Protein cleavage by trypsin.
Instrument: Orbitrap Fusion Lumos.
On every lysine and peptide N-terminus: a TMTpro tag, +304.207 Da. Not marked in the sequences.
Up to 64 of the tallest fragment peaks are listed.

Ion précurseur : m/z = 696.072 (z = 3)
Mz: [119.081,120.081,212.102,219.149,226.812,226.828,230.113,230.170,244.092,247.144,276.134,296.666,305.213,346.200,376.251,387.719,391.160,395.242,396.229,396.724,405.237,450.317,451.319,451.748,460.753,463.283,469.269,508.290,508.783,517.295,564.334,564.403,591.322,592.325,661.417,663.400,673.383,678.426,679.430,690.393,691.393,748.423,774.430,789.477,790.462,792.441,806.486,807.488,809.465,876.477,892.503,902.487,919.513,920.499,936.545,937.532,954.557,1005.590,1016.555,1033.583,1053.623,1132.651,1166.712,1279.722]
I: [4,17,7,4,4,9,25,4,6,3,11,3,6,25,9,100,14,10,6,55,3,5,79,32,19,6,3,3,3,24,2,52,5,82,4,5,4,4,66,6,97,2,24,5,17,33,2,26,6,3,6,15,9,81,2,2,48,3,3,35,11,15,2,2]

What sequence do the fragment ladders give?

The precursor ion (m/z 696.072, charge 3+) has a neutral mass of 2085.194 Da.

Stepping through the y ions from the C-terminus, beginning from water plus a proton (19.018):
y1 451.319: +432.301 = K(+304.21)
y2 564.403: +113.084 = L/I
y3 679.430: +115.027 = D
y4 807.488: +128.058 = Q
y5 954.557: +147.069 = F
y6 1053.623: +99.066 = V
y7 1166.712: +113.089 = L/I
Subtracting the last y ion from MH+: 919.49 = an open gap

Beginning at a proton (1.007), read the b ions from the N-terminus:
b1 376.251: +375.244 = A with the terminal +304.21
b2 463.283: +87.032 = S
b3 592.325: +129.042 = E
b4 691.393: +99.068 = V
b5 792.441: +101.048 = T
b6 920.499: +128.058 = Q
b7 1033.583: +113.084 = L/I
b8 1132.651: +99.068 = V
b9 1279.722: +147.071 = F

The spectrum matches ASEVTQLVFQDLK, whose calculated mass is 2085.197 Da. The mass differences alone cannot distinguish L from I.

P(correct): 99%
Annotated peaks:
- immonium F, 120.081
- int(TQ-18), 212.102
- int(VF-28), 219.149
- int(TQ), 230.113
- int(QD), 244.092
- int(VF), 247.144
- int(FQ), 276.134
- intact tag, 305.213
- b1, 376.251
- int(FQD), 391.160
- y4-18^2+, 395.242
- y1, 451.319
- b2, 463.283
- y5-17^2+, 469.269
- a3, 564.334
- y2, 564.403
- b3, 592.325
- y3-18, 661.417
- a4, 663.400
- b4-18, 673.383
- y3, 679.430
- precursor-17^3+, 690.393
- b4, 691.393
- b5-18, 774.430
- y4-18, 789.477
- y4-17, 790.462
- b5, 792.441
- y4, 807.488
- a6, 892.503
- b6-18, 902.487
- b6, 920.499
- y5-18, 936.545
- y5-17, 937.532
- y5, 954.557
- a7, 1005.590
- b7-17, 1016.555
- b7, 1033.583
- y6, 1053.623
- b8, 1132.651
- y7, 1166.712
- b9, 1279.722